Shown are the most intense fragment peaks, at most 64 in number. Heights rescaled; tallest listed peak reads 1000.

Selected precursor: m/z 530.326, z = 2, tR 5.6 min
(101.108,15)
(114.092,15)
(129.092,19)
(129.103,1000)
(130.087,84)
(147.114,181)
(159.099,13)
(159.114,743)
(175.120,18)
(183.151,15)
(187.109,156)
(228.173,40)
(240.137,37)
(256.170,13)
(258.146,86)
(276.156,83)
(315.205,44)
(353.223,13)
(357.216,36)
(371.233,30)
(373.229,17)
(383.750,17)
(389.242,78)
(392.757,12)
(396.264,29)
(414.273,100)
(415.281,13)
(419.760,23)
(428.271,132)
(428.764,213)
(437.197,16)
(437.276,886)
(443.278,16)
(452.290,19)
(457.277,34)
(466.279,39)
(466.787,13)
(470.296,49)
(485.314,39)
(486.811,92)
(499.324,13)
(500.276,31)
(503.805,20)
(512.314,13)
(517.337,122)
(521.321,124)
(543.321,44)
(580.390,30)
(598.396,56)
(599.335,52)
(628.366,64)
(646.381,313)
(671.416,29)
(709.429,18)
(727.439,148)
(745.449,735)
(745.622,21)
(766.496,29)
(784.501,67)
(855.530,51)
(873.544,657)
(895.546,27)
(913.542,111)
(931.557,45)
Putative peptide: SVKVEKLEK 99%
Mods: none
Share of listed intensity explained: 92%
Bonds covered: 8 of 8
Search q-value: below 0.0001
Species: Acididesulfobacillus acetoxydans
Measured neutral mass: 1058.637 Da
Order not fixed by the main ion series: none
Marked peaks: 101.108 = imm(K) | 129.103 = y1-H2O | 130.087 = y1-NH3 | 147.114 = y1 | 159.114 = a2 | 187.109 = b2 | 228.173 = int VK | 258.146 = y2-H2O | 276.156 = y2 | 315.205 = b3 | 357.216 = int KVE | 371.233 = y3-H2O | 373.229 = y6²⁺ | 383.750 = b7-H2O²⁺ | 389.242 = y3 | 392.757 = b7²⁺ | 396.264 = b4-H2O | 414.273 = b4 | 428.271 = y7-H2O²⁺ | 428.764 = y7-NH3²⁺ | 437.276 = y7²⁺ | 457.277 = b8²⁺ | 485.314 = int KVEK | 486.811 = y8²⁺ | 499.324 = y4-H2O | 500.276 = int EKLE | 517.337 = y4 | 521.321 = precursor-H2O²⁺ | 543.321 = b5 | 628.366 = y5-H2O | 646.381 = y5 | 671.416 = b6 | 727.439 = y6-H2O | 745.449 = y6 | 766.496 = b7-H2O | 784.501 = b7 | 855.530 = y7-H2O | 873.544 = y7 | 913.542 = b8

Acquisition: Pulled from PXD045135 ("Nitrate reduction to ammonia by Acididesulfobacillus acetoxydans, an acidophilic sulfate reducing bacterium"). The sample originates from Acididesulfobacillus acetoxydans. Experimental condition: strain: DSM 29876; material: cells; medium: anoxic basal medium with glycerol and yeast extract; time: mid-exponential phase; treatment: sulfate as electron acceptor (20 mM sulfate). The proteins underwent trypsin digestion. These are HCD spectra acquired on Orbitrap Exploris 480.